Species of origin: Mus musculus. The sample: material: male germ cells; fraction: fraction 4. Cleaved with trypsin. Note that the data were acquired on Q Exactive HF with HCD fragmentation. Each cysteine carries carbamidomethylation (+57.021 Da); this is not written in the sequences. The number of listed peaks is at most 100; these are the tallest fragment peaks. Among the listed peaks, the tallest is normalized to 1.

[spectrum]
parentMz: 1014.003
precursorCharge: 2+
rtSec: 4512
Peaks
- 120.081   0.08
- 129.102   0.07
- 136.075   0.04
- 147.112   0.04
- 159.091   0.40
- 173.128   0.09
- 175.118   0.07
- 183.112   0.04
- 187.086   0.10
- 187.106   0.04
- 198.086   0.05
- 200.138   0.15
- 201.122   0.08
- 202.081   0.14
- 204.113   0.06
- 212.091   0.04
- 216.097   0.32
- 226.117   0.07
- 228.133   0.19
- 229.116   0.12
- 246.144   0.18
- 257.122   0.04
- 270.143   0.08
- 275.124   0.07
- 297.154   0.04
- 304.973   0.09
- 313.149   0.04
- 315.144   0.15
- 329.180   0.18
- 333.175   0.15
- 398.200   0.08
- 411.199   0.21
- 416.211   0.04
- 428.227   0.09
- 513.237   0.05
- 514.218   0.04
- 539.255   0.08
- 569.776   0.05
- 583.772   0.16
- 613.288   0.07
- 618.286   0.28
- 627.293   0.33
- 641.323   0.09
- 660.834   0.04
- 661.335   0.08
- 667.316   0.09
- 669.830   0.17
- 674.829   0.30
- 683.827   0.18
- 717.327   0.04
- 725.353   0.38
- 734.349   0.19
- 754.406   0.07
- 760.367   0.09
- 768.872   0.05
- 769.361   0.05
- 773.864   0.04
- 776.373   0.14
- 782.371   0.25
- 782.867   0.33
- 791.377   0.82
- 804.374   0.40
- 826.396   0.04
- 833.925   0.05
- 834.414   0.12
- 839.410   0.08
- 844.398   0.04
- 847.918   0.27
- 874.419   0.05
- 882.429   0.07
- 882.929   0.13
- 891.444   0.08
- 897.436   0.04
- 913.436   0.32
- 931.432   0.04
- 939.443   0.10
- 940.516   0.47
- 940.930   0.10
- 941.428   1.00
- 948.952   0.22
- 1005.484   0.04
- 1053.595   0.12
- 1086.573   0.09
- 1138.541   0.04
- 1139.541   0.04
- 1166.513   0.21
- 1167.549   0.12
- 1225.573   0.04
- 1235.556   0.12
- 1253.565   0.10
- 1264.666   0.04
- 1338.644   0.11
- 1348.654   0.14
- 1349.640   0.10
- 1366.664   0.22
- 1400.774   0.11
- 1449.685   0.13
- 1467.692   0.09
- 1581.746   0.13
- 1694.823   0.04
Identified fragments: [(246.144, "y_2"), (333.175, "y_3"), (661.335, "y_6"), (1086.573, "y_10"), (411.199, "b_3"), (539.255, "b_4"), (667.316, "b_5"), (804.374, "b_6"), (941.428, "b_7"), (583.772, "b_9++"), (1253.565, "b_10"), (627.293, "b_10++"), (1366.664, "b_11"), (683.827, "b_11++"), (1467.692, "b_12"), (734.349, "b_12++"), (1581.746, "b_13"), (791.377, "b_13++"), (1694.823, "b_14"), (847.918, "b_14++"), (891.444, "b_15++"), (228.133, "y_2-H2O"), (229.116, "y_2-NH3"), (1235.556, "b_10-H2O"), (618.286, "b_10-H2O++"), (1348.654, "b_11-H2O"), (1349.640, "b_11-NH3"), (674.829, "b_11-H2O++"), (1449.685, "b_12-H2O"), (725.353, "b_12-H2O++"), (782.371, "b_13-H2O++"), (782.867, "b_13-NH3++"), (839.410, "b_14-NH3++"), (882.429, "b_15-H2O++"), (882.929, "b_15-NH3++"), (939.443, "b_16-H2O++"), (913.436, "a_7"), (1225.573, "a_10"), (1005.484, "precursor-NH3++"), (173.128, "int SI-CO"), (183.112, "int SI-H2O"), (198.086, "int QS-H2O"), (201.122, "int SI"), (202.081, "int SN"), (216.097, "int QS"), (226.117, "int PQ"), (257.122, "int QQ"), (275.124, "int HH"), (313.149, "int PQS"), (315.144, "int WQ"), (329.180, "int QSI"), (416.211, "int SITN"), (428.227, "int LWQ"), (641.323, "int PQSITN"), (159.091, "Imm-W")]
Interpretation: [Gln->pyro-Glu]-QLWQQHHPQSITNLSNL - 99%
Modified residues: cyclisation to pyroglutamate on the N-terminus; Theoretical neutral mass: 2026.0021 Da; Matched intensity: 72%; Backbone bonds with an ion: 12 of 16; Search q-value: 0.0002; Neutral mass: 2025.991 Da; Stretches of unproven order: Q1-W3, P8-Q9, N16-L17